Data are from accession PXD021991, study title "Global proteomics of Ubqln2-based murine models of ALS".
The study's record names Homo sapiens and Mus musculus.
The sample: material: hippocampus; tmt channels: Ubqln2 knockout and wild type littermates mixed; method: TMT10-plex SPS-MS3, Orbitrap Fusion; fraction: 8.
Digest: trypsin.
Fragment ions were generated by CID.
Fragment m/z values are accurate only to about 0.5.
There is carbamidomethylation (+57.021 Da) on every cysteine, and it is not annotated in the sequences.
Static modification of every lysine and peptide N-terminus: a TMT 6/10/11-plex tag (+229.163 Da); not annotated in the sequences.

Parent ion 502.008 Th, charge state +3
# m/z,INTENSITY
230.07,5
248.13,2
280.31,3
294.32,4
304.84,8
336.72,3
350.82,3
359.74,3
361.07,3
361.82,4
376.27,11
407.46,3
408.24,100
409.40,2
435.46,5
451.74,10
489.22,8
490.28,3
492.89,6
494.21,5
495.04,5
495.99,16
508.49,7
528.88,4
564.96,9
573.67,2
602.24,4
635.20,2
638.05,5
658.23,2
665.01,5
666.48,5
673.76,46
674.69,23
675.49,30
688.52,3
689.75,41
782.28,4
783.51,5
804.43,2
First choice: KLDSLLK
Certainty: 0.40
Alternatives: KIDSLLK (0.40); KLDSLIK (0.10)
Precursor neutral mass: 1503.002 Da
Assignments (top candidate):
408.24,b3++
689.75,y4
495.99,parent-H2O+++
376.27,y1
451.74,b4++
564.96,b6++
489.22,y2
508.49,b5++
490.28,y2 13C
804.43,y5